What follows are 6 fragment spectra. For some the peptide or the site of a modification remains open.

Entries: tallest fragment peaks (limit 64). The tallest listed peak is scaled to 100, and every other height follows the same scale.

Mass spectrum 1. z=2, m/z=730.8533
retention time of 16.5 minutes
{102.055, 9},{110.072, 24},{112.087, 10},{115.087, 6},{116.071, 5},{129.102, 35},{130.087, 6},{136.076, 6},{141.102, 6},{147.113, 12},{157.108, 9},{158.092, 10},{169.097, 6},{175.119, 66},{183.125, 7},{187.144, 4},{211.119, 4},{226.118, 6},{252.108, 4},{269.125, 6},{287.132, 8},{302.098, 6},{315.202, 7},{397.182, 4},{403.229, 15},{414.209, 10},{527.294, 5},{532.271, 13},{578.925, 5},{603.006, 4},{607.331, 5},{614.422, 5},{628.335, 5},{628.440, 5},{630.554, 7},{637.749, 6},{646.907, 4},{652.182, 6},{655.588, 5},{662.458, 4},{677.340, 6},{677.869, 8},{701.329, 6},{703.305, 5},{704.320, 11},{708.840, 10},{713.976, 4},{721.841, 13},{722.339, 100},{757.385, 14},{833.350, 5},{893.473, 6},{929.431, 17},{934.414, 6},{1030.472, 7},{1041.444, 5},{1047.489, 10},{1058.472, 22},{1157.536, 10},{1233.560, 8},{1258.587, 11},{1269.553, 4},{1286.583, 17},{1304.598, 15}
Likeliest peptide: RAGELTED[Carbamidomethyl]EVER
ID confidence: fair, 75%
Other contenders: another sequence or form (speculative, 25%)
Precursor neutral mass: 1459.692 Da
Fragment ions: prec-NH3++ 722.339, y1 175.119, b9 1058.472, b11 1286.583, b8 929.431, y3 403.229, y11 1304.598, b7 757.385, y4 532.271, prec-H2O++ 721.841, y5 704.320, a11 1258.587, R-NH3 immonium 112.087, b4 414.209, y1-NH3 158.092, b10 1157.536, y8 1047.489, y1-H2O 157.108, E immonium 102.055, y2-NH3 287.132, y10 1233.560, y8-NH3 1030.472, y7 934.414, int ED[Carbamidomethyl] 302.098, b5 527.294, b6 628.335, b9-NH3 1041.444, y6 833.350, b11-NH3 1269.553, b2-NH3 211.119, b4-NH3 397.182

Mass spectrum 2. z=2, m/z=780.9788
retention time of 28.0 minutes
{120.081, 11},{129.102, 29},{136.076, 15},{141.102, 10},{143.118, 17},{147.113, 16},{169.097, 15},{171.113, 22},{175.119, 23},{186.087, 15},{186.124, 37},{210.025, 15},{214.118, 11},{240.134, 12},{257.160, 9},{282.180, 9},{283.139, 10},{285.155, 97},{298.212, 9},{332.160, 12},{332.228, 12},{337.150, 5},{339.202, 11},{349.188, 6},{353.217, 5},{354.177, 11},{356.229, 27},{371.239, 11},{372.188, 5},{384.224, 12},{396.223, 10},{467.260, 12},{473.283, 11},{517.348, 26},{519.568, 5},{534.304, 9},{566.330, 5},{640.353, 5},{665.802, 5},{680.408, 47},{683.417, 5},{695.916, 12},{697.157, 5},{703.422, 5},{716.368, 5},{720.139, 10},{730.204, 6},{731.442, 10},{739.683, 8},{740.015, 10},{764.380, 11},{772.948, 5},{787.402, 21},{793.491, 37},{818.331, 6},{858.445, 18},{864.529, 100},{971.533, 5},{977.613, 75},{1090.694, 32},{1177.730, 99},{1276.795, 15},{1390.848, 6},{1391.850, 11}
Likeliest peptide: VANVSLLALYK[Carbamidomethyl]GKK
ID confidence: speculative, 35%
Other contenders: VANVSLLALYKGK[Carbamidomethyl]K (speculative, 35%); another sequence or form (speculative, 30%)
Same sequence; the site is what is uncertain.
Precursor neutral mass: 1559.943 Da
Fragment ions, taking the likeliest candidate: y7 864.529, y10 1177.730, b3 285.155, y8 977.613, y5 680.408, y6 793.491, int GK 186.124, y9 1090.694, y1-H2O 129.102, a4 356.229, y4 517.348, b2 171.113, a2 143.118, y1 147.113, int AN 186.087, y11 1276.795, Y immonium 136.076, y3 332.228, b4 384.224, int K[Carbamidomethyl]GK 371.239, int NV 214.118, y13++ 731.442, int LLA 298.212, a3 257.160, int YK[Carbamidomethyl]GK 534.304, int YK[Carbamidomethyl] 349.188, y12 1390.848, int ANVS 372.188, b6-H2O 566.330

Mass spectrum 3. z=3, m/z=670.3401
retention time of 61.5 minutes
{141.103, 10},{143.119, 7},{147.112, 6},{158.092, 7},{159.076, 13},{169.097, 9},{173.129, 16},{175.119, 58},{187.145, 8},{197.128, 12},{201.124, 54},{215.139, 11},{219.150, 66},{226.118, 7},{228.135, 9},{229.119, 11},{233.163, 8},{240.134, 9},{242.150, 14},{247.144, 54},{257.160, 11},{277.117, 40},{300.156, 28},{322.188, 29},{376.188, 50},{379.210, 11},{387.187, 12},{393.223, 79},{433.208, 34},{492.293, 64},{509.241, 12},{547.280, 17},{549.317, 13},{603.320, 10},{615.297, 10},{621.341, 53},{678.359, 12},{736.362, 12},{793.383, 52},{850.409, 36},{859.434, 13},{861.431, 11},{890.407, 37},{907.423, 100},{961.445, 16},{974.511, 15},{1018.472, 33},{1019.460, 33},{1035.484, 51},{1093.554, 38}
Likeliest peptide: VFEVSLADLQND[Carbamidomethyl]EVAFR
ID confidence: fair, 65%
Other contenders: VFEVSLADLQNDE[Carbamidomethyl]VAFR (speculative, 10%); another sequence or form (speculative, 25%)
Same sequence; the site is what is uncertain.
Precursor neutral mass: 2007.998 Da
Fragment ions, taking the likeliest candidate: y7 907.423, y3 393.223, a2 219.150, y4 492.293, y1 175.119, int SL 201.124, b2 247.144, y5 621.341, y6 793.383, y8 1035.484, b3 376.188, int FE 277.117, y7-NH3 890.407, y8-NH3 1018.472, y2 322.188, int LAD 300.156, int SL-CO 173.129, b9 974.511, int LQ 242.150, int SLAD 387.187, y8-H2O++ 509.241, b8 861.431, int EV 229.119, y5-H2O 603.320, y1-NH3 158.092

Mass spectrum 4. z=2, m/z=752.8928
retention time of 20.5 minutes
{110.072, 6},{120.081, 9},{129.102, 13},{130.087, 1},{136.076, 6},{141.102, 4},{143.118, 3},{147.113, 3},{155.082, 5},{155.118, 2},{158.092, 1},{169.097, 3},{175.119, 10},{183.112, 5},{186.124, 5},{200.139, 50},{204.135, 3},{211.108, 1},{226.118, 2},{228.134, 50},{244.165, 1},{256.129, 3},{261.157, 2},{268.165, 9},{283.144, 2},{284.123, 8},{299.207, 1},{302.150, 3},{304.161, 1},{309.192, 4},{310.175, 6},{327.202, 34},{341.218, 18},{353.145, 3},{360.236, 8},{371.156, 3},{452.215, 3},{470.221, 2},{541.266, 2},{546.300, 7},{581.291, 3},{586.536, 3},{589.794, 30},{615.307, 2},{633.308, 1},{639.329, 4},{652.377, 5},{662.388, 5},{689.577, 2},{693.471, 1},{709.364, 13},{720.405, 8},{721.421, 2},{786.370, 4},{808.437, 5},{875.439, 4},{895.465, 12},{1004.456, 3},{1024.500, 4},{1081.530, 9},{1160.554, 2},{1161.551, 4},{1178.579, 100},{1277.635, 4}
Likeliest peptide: NLVPGESVYGEK[Carbamidomethyl]R
ID confidence: fair, 75%
Other contenders: another sequence or form (speculative, 25%)
Precursor neutral mass: 1503.771 Da
Fragment ions: y10 1178.579, a2 200.139, b2 228.134, b3 327.202, y10++ 589.794, y5 709.364, y7 895.465, y1 175.119, y9 1081.530, y2 360.236, int PGE 284.123, y4 546.300, Y immonium 136.076, b3-NH3 310.175, int PG 155.082, y6 808.437, b3-H2O 309.192, y8 1024.500, y10-NH3 1161.551, y11++ 639.329, int PGES 371.156, y9++ 541.266, int PGESV 470.221, y1-NH3 158.092, b2-NH3 211.108, a3 299.207

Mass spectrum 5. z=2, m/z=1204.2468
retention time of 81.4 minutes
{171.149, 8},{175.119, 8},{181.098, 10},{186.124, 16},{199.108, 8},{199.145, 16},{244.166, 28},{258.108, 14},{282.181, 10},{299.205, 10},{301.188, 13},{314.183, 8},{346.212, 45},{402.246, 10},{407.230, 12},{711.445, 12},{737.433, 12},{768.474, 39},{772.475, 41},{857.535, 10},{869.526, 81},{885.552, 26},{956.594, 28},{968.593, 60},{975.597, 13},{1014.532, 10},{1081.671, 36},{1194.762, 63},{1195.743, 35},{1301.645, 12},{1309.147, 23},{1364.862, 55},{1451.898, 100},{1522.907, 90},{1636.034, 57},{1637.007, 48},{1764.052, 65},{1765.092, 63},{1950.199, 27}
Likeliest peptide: VVFLK[Carbamidomethyl]QLASGLLLVTGPLVLNR
ID confidence: fair, 75%
Other contenders: another sequence or form (speculative, 25%)
Precursor neutral mass: 2406.479 Da
Fragment ions: y14 1451.898, y15 1522.907, y8 869.526, y17 1764.052, y11 1194.762, y9 968.593, y16 1636.034, y13 1364.862, b3 346.212, b6 772.475, y7 768.474, y10 1081.671, prec-NH3++ 1195.743, b8 956.594, b7 885.552, b2 199.145, y6 711.445, int LK[Carbamidomethyl] 299.205, y3 402.246, a2 171.149, y1 175.119, int K[Carbamidomethyl]Q 314.183

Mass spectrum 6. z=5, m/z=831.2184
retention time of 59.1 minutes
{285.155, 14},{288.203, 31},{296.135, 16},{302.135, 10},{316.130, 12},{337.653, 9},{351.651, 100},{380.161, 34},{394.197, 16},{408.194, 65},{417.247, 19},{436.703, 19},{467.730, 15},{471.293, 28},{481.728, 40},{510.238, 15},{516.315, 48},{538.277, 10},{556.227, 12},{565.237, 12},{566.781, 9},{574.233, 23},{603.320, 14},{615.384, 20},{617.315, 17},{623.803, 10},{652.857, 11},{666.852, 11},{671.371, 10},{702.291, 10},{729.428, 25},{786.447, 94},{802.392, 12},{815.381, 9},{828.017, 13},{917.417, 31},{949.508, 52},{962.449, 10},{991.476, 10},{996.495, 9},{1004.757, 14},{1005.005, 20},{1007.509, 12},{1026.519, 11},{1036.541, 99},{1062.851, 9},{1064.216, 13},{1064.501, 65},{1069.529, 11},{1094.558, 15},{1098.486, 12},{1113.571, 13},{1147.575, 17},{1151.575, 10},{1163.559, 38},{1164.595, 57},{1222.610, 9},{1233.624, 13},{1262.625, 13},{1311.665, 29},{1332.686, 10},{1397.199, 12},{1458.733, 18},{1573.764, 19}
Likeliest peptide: HPDSHQLFIGNLPH[Carbamidomethyl]EVDKSELKDFFQSYGNVVELR
ID confidence: speculative, 20%
Other contenders: HPDSHQLFIGNLPHEVDK[Carbamidomethyl]SELKDFFQSYGNVVELR (speculative, 15%); HPDSHQLFIGNLPHEVDKSELK[Carbamidomethyl]DFFQSYGNVVELR (speculative, 15%); HPDSHQLFIGNLPHEVD[Carbamidomethyl]KSELKDFFQSYGNVVELR (speculative, 5%); another sequence or form (tentative, 45%)
Same sequence; the site is what is uncertain.
Precursor neutral mass: 4151.056 Da
Fragment ions, taking the likeliest candidate: b6++ 351.651, y9 1036.541, y7 786.447, b7++ 408.194, y10 1164.595, y8 949.508, y4 516.315, b8++ 481.728, y2 288.203, y11 1311.665, y6 729.428, b5 574.233, y5 615.384, y3 417.247, y13 1573.764, y12 1458.733, y10-NH3 1147.575, int FFQS 510.238, int IGN 285.155, y27+++ 1064.216, y25+++ 1007.509, y23++ 1397.199, int PDSHQ 565.237, b5-H2O 556.227, y26+++ 1026.519, b11++ 623.803, b6 702.291, b8 962.449, b10++ 566.781, b7 815.381

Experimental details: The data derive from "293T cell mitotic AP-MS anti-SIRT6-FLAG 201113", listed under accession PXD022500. The sample material stems from Homo sapiens. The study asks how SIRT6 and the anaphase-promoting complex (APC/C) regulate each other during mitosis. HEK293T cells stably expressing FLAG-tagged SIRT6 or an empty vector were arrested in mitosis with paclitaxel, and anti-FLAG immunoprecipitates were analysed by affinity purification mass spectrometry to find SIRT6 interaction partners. Sample conditions: strain: HEK293T; material: cells; treatment: paclitaxel (mitotic arrest); time: mitosis; medium: DMEM with 10% fetal bovine serum; extract: anti-FLAG immunoprecipitation, in-gel digest. The digest was prepared with trypsin. Spectra were acquired by HCD fragmentation; the instrument was Q Exactive HF.